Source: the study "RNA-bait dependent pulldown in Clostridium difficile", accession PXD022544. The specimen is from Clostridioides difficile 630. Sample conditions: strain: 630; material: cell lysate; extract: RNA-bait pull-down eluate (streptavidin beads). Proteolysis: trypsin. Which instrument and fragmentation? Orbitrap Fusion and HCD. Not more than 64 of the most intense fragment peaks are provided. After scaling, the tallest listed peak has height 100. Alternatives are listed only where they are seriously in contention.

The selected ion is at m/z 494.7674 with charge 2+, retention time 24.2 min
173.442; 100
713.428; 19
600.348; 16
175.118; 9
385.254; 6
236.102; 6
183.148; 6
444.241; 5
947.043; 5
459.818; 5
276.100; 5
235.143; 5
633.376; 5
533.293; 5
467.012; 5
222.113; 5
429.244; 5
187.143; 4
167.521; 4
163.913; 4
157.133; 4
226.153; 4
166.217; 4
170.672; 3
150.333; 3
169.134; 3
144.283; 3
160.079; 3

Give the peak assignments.
y1 175.12
b3 276.10
y3 385.25
y5 600.35
y6 713.43

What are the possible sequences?
AGM[+15.9949]LTNPLR
Assignment confidence: 99%

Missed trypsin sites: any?
No, none.

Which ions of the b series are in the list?
b3.